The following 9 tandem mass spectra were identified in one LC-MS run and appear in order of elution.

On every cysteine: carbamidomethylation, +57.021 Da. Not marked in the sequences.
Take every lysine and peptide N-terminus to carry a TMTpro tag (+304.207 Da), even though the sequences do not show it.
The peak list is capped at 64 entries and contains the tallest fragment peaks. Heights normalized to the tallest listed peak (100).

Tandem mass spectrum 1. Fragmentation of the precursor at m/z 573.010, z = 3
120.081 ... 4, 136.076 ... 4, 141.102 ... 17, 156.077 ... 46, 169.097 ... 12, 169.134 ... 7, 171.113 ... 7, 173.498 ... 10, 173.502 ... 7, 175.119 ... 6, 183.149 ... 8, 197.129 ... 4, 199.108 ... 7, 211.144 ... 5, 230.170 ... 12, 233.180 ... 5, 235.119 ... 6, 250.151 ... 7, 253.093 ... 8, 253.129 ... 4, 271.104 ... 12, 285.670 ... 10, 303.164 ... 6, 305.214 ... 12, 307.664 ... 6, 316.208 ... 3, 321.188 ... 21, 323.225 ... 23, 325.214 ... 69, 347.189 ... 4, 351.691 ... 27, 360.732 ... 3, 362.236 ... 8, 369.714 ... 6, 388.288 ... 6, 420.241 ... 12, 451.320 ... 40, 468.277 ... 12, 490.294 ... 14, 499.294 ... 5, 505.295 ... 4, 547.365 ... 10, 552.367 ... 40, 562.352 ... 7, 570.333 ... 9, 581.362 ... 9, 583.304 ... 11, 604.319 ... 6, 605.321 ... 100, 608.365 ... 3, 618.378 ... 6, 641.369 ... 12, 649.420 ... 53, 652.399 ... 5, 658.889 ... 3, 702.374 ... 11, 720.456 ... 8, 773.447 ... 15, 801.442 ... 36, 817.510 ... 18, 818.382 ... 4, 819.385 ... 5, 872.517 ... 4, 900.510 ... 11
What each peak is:
141.102  internal PA-28
169.097  internal PA
169.134  internal PV-28
171.113  internal PT-28
197.129  internal PV
199.108  internal PT
305.214  intact tag
316.208  y(3)-18^2
325.214  y(3)^2
360.732  y(4)^2
362.236  b(1)
451.320  y(1)
490.294  b(2)
552.367  y(2)
605.321  b(3)
649.420  y(3)
702.374  b(4)
720.456  y(4)
773.447  a(5)
801.442  b(5)
817.510  y(5)
872.517  a(6)
900.510  b(6)
Candidates, best first:
1. GQDPVVPAPTK 99%
Formula: C65[13C]14H131N15[15N]4O22
Explained intensity: 57%
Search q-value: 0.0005
Order not shown by the fragments: none

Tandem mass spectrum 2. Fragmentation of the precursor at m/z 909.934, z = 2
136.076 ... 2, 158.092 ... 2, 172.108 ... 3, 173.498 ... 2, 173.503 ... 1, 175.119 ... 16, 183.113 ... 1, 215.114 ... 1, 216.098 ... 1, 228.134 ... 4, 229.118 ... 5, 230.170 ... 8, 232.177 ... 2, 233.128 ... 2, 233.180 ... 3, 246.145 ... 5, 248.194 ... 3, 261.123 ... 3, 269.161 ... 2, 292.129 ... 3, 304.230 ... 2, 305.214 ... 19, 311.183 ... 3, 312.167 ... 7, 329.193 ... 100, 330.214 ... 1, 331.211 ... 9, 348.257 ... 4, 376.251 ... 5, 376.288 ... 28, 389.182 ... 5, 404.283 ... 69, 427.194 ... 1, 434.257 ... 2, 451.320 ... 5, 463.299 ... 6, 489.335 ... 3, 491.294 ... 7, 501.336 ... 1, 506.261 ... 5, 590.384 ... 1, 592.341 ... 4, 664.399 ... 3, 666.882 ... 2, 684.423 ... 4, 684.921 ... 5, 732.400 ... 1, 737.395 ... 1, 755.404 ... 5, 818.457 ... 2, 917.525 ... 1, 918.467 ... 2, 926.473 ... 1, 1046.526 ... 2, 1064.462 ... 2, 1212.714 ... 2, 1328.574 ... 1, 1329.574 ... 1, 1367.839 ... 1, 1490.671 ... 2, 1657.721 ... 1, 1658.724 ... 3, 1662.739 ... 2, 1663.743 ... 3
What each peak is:
136.076  immonium Y
158.092  y(1)-17
175.119  y(1)
215.114  y(2)-17
305.214  intact tag
311.183  y(3)-18
312.167  y(3)-17
329.193  y(3)
427.194  y(4)-17
463.299  a(1)
491.294  b(1)
592.341  b(2)
737.395  b(3)-18
755.404  b(3)
918.467  b(4)
1046.526  b(5)
1064.462  y(9)
1328.574  y(11)
1329.574  y(11) iso1
1490.671  b(9)
Candidates, best first:
1. WTYYQAEEDPGR 99%
Formula: C76[13C]7H116N18[15N]2O26
Explained intensity: 46%
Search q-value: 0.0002
Order not shown by the fragments: A6-D9, P10-G11

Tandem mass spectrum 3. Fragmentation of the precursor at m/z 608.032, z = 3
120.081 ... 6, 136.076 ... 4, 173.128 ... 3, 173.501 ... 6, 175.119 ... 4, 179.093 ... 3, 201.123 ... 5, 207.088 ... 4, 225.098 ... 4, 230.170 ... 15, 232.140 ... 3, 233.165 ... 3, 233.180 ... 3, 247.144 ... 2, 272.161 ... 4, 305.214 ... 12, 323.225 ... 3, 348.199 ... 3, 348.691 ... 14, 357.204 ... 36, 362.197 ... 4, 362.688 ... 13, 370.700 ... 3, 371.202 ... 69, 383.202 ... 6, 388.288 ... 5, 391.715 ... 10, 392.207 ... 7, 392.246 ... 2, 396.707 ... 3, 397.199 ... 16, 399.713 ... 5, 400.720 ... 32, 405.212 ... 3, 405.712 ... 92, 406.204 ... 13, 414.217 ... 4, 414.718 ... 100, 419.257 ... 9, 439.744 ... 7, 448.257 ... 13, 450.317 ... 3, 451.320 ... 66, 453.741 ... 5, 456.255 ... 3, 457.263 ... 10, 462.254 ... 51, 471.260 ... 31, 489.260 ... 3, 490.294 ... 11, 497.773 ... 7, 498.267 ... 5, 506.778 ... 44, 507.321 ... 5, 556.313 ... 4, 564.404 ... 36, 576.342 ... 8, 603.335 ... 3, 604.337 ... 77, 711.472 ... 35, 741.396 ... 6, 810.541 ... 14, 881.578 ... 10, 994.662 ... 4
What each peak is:
120.081  immonium F
173.128  internal SL-28
201.123  internal SL
207.088  internal HS-18
225.098  internal HS
247.144  internal VF
272.161  internal SLA
305.214  intact tag
362.197  b(4)-18^2
362.688  b(4)-17^2
371.202  b(4)^2
405.712  b(5)-18^2
406.204  b(5)-17^2
414.718  b(5)^2
419.257  b(1)
451.320  y(1)
462.254  b(6)-18^2
471.260  b(6)^2
490.294  b(2)
497.773  b(7)-18^2
498.267  b(7)-17^2
506.778  b(7)^2
556.313  b(8)^2
564.404  y(2)
576.342  a(3)
604.337  b(3)
711.472  y(3)
741.396  b(4)
810.541  y(4)
881.578  y(5)
994.662  y(6)
Candidates, best first:
1. NANHSLAVFIK 99%
Formula: C71[13C]14H138N18[15N]4O21
Explained intensity: 75%
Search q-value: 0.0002
Order not shown by the fragments: none

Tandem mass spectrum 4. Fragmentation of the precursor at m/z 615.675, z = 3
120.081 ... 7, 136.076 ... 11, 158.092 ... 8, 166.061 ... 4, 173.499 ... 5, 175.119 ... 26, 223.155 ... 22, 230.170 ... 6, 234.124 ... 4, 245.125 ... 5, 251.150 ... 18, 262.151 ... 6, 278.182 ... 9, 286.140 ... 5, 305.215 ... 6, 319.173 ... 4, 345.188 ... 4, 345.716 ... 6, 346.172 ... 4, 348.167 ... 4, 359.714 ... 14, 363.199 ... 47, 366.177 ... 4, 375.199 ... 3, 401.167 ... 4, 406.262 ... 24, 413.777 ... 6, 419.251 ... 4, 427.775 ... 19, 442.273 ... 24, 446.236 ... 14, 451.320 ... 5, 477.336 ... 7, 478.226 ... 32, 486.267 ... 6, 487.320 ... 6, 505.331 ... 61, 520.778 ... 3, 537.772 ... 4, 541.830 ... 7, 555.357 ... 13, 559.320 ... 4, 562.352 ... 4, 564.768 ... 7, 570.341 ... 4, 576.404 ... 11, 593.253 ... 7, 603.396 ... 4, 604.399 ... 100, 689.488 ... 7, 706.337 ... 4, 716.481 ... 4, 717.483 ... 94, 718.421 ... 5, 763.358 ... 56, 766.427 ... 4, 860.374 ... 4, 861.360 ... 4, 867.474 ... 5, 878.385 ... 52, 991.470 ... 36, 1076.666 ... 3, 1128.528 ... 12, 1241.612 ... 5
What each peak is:
158.092  y(1)-17
175.119  y(1)
223.155  internal LH-28
245.125  y(2)-17
251.150  internal LH
262.151  y(2)
286.140  internal IDG
305.215  intact tag
345.188  y(3)-18
346.172  y(3)-17
363.199  y(3)
366.177  internal HID
401.167  internal DGLD
406.262  b(1)
427.775  b(5)^2
477.336  a(2)
478.226  y(4)
487.320  b(2)-18
505.331  b(2)
541.830  b(7)^2
564.768  y(10)^2
570.341  b(8)^2
576.404  a(3)
593.253  y(5)
604.399  b(3)
689.488  a(4)
706.337  y(6)
717.483  b(4)
763.358  y(7)
860.374  y(8)-18
861.360  y(8)-17
878.385  y(8)
991.470  y(9)
1128.528  y(10)
1241.612  y(11)
Candidates, best first:
1. TVVLHIDGLDDTSR 99%
Formula: C73[13C]7H134N20[15N]2O27
Explained intensity: 79%
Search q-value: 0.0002
Order not shown by the fragments: none

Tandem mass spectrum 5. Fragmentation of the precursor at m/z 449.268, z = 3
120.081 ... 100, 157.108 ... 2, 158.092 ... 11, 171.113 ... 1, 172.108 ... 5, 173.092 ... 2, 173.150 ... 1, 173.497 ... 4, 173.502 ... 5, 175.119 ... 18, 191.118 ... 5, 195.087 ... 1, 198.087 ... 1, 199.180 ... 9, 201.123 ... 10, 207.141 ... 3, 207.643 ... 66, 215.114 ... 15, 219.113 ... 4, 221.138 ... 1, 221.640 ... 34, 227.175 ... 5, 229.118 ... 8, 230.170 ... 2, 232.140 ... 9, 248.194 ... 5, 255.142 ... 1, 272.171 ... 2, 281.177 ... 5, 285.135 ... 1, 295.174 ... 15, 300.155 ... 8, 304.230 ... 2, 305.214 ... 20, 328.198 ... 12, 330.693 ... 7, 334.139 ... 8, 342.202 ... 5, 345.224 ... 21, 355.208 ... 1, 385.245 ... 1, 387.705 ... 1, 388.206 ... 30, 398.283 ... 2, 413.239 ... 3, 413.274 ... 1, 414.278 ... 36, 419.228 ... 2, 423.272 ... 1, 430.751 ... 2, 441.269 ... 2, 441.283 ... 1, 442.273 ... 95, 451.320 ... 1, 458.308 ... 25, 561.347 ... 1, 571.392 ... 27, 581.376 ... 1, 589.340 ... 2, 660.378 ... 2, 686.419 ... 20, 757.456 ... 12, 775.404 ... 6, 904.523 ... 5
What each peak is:
120.081  immonium F
157.108  y(1)-18
158.092  y(1)-17
171.113  internal LG
175.119  y(1)
191.118  internal FA-28
199.180  internal II-28
201.123  internal DI-28
215.114  y(2)-17
219.113  internal FA
221.640  b(1)^2
227.175  internal II
229.118  internal DI
232.140  y(2)
295.174  b(2)^2
300.155  internal ADI
305.214  intact tag
328.198  y(3)-17
330.693  b(3)^2
334.139  internal FAD
342.202  internal DII
345.224  y(3)
388.206  b(4)^2
413.239  internal ADII
414.278  a(1)
441.283  y(4)-17
442.273  b(1)
458.308  y(4)
561.347  a(2)
571.392  y(5)
589.340  b(2)
660.378  b(3)
686.419  y(6)
757.456  y(7)
775.404  b(4)
904.523  y(8)
Candidates, best first:
1. HFADIILGR 99%
Formula: C56[13C]7H101N15[15N]2O15
Explained intensity: 83%
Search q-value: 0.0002
Order not shown by the fragments: none

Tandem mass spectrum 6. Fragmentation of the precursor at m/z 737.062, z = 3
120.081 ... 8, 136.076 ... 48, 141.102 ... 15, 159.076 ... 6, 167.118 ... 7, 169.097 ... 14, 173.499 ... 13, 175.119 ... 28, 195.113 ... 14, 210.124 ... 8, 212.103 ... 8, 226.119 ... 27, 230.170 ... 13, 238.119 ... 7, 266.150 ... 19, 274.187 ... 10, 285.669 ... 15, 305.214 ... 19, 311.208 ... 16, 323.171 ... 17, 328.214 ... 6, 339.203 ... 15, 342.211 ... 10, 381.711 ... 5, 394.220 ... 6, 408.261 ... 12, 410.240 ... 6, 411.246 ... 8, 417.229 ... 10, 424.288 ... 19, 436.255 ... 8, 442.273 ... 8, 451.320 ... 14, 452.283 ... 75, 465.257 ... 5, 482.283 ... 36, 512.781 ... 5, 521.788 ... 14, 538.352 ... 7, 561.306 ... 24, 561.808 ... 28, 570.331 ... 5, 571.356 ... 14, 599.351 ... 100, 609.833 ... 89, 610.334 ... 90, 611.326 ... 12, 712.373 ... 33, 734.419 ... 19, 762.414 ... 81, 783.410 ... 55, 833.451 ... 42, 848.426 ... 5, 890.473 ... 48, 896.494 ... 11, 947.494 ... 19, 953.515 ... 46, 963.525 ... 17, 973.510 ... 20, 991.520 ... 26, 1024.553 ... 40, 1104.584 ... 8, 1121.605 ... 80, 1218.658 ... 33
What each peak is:
120.081  immonium F
136.076  immonium Y
141.102  internal PA-28
159.076  internal GT
167.118  internal PP-28
169.097  internal PA
175.119  y(1)
195.113  internal PP
226.119  internal PAG
266.150  internal PPA
274.187  y(2)
305.214  intact tag
323.171  internal PPAG
339.203  internal PAGL
394.220  y(3)-17
410.240  internal PAGLA
411.246  y(3)
424.288  a(1)
436.255  internal PPAGL
452.283  b(1)
465.257  y(4)-17
482.283  y(4)
512.781  y(10)^2
561.306  y(11)^2
561.808  y(11)^2 iso1
571.356  a(2)
599.351  b(2)
609.833  y(12)^2
610.334  y(12)^2 iso1
611.326  y(5)
712.373  y(6)
734.419  a(3)
762.414  b(3)
783.410  y(7)
833.451  b(4)
890.473  b(5)
896.494  y(8)
953.515  y(9)
963.525  a(6)
973.510  b(6)-18
991.520  b(6)
1024.553  y(10)
1104.584  y(11)-17
1121.605  y(11)
1218.658  y(12)
Candidates, best first:
1. FFYAGTPPAGLATEAHVR 99%
Formula: C97[13C]7H154N24[15N]2O27
Explained intensity: 87%
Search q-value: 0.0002
Order not shown by the fragments: none

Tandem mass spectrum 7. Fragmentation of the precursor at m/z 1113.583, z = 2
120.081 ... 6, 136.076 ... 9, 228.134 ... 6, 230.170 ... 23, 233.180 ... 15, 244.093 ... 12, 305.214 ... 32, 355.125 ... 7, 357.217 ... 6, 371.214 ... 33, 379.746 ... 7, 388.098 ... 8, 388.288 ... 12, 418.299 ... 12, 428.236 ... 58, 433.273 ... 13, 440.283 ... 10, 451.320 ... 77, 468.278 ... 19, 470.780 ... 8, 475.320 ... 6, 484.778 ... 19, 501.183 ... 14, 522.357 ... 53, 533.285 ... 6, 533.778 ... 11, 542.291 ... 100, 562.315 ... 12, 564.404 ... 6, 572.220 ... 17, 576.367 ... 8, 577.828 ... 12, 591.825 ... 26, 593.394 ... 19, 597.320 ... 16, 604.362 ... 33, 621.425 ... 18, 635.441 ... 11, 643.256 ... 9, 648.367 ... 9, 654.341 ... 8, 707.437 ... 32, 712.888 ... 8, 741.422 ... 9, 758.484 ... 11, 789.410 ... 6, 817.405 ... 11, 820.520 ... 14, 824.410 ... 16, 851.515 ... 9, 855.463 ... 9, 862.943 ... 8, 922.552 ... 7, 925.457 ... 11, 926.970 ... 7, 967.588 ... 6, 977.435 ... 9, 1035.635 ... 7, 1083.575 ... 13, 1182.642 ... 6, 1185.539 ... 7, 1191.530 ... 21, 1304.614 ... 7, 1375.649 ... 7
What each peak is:
136.076  immonium Y
305.214  intact tag
440.283  a(1)
451.320  y(1)
468.278  b(1)
522.357  y(2)
597.320  b(2)
635.441  y(3)
654.341  b(3)
789.410  a(4)
817.405  b(4)
851.515  y(5)
922.552  y(6)
977.435  b(5)
1035.635  y(7)
1191.530  b(7)
1304.614  b(8)
1375.649  b(9)
Candidates, best first:
1. YEGYCVDLASEIAK 99%
Formula: C87[13C]14H158N18[15N]4O31S
Explained intensity: 31%
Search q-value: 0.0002
Order not shown by the fragments: V6-D7, S10-E11

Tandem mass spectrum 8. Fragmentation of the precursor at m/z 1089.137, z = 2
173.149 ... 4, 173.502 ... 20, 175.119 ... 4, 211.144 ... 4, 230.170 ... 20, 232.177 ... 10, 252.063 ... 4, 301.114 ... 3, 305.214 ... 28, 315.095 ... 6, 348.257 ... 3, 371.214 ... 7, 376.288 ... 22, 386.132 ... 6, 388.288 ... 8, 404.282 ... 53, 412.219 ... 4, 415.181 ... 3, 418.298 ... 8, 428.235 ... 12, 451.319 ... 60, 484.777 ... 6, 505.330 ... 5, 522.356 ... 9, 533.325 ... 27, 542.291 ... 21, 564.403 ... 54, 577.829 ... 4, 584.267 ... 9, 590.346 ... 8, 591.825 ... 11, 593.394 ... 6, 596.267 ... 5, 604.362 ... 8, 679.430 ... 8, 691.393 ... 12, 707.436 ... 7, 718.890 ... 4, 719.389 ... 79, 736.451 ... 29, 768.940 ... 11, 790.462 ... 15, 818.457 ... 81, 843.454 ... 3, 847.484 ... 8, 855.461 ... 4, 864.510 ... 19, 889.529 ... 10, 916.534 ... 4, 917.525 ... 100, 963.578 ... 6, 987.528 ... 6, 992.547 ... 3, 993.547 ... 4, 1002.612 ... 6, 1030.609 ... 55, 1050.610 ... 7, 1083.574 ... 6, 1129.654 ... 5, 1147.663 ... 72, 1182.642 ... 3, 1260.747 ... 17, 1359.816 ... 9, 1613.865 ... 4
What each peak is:
211.144  internal LP
301.114  internal QGD
305.214  intact tag
376.288  a(1)
404.282  b(1)
412.219  internal PSVQ
415.181  internal EGEV
451.319  y(1)
505.330  a(2)
533.325  b(2)
564.403  y(2)
584.267  internal PSVQGD
590.346  b(3)
679.430  y(3)
691.393  a(4)
719.389  b(4)
736.451  y(4)
790.462  a(5)
818.457  b(5)
847.484  y(5)-17
864.510  y(5)
889.529  a(6)
917.525  b(6)
963.578  y(6)
1002.612  a(7)
1030.609  b(7)
1050.610  y(7)
1129.654  y(8)-18
1147.663  y(8)
1260.747  y(9)
1359.816  y(10)
1613.865  b(13)
Candidates, best first:
1. VEGEVVLPSVQGDLK 99%
Formula: C85[13C]14H167N19[15N]4O30
Explained intensity: 78%
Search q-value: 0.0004
Order not shown by the fragments: none

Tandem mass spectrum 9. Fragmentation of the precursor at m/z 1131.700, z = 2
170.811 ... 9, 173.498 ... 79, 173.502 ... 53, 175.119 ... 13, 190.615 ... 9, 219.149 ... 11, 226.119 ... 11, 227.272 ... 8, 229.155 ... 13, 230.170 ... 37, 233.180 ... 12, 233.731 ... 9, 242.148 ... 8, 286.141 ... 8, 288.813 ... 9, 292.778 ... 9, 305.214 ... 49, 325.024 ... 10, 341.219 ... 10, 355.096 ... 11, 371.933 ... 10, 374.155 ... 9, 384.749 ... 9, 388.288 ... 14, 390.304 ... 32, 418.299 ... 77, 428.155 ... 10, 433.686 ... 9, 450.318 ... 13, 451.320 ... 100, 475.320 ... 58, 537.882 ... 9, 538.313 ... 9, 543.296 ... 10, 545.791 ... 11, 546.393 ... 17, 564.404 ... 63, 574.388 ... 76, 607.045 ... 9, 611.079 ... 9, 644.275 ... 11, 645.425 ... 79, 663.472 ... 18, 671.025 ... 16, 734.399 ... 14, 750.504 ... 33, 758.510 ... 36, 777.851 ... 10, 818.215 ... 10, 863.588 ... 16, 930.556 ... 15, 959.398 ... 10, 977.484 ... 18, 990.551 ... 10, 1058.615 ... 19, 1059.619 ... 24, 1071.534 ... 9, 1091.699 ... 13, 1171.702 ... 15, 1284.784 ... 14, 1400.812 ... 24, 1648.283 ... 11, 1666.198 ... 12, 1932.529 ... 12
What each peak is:
242.148  internal QI
286.141  internal IGD
305.214  intact tag
341.219  internal GVAI
390.304  a(1)
418.299  b(1)
451.320  y(1)
475.320  b(2)
546.393  a(3)
564.404  y(2)
574.388  b(3)
645.425  b(4)
663.472  y(3)
750.504  y(4)
758.510  b(5)
863.588  y(5)
930.556  b(7)
1058.615  b(8)
1059.619  b(8) iso1
1091.699  y(7)
1171.702  b(9)
1284.784  b(10)
Candidates, best first:
1. IGVAIGDQILDLSVIK 99%
Formula: C91[13C]14H182N20[15N]4O29
Explained intensity: 57%
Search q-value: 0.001
Order not shown by the fragments: G6-D7

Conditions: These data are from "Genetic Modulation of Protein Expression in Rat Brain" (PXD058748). Organism: Rattus norvegicus. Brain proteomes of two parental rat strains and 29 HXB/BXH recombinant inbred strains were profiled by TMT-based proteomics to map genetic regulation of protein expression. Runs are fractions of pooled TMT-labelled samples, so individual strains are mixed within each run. Experimental condition: material: whole brain. Protein cleavage by trypsin. Instrument used: Orbitrap Fusion. Fragmentation used: HCD.